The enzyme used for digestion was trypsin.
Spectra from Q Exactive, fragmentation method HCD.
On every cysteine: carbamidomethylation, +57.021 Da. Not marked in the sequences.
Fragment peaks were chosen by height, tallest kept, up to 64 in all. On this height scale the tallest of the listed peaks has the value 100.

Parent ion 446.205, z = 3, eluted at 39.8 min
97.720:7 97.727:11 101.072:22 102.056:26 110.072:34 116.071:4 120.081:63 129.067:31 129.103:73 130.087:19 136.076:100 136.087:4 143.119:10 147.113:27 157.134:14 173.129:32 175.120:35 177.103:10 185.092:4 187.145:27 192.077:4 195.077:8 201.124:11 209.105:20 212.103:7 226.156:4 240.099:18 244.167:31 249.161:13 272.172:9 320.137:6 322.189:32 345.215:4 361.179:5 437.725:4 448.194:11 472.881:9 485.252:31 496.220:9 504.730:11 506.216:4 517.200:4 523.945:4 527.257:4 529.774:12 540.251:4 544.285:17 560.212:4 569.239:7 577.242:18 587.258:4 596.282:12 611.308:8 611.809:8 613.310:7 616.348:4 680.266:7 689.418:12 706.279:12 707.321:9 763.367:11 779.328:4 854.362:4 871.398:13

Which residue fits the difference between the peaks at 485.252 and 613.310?
Peak-to-peak difference 128.058; matches glutamine (Q), residue mass 128.059.

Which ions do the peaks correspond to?
136.076 imm(Y) | 120.081 imm(F) | 175.120 y1 | 110.072 imm(H) | 322.189 y2 | 485.252 y3 | 102.056 a1 | 101.072 imm(Q) | 209.105 AH internal | 577.242 b5-H2O | 240.099 b2-H2O | 871.398 y6 | 596.282 y4-NH3 | 706.279 b6-H2O | 504.730 y7^2 | 448.194 b4-H2O | 496.220 y7-NH3^2 | 613.310 y4 | 540.251 y8^2

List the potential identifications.
  EQAHEEQYFR, 0.99

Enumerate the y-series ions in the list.
y1, y2, y3, y4, y6, y7 and y8.

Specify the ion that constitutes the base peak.
The identity of the m/z 136.076 peak is imm(Y): the immonium ion of tyrosine.

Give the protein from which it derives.
ATP synthase F1 subunit epsilon (NEMVEDRAFT_v1g247074, A7SS84), residues 59 to 68.